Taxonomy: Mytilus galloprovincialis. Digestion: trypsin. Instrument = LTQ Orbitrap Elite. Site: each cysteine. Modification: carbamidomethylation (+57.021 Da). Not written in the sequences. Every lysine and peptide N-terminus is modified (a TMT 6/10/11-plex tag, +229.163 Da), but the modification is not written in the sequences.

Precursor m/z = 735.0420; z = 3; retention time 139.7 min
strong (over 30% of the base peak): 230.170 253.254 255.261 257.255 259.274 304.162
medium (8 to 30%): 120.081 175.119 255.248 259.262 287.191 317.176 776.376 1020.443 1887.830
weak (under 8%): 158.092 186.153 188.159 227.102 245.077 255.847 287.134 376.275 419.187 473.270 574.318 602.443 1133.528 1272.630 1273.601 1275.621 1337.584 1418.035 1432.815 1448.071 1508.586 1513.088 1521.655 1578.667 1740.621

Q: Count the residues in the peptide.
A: Number of residues: 14.

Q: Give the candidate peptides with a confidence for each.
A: GWTSDEDLFKFDER - 99%

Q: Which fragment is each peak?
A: F immonium = 120.081, y1-NH3 = 158.092, y1 = 175.119, tag ion = 230.170, y2-NH3 = 287.134, b1 = 287.191, y2 = 304.162, y3 = 419.187, b2 = 473.270, b3 = 574.318, b5 = 776.376, b7 = 1020.443, b8 = 1133.528

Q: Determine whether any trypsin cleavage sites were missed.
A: 1 skipped, after K10.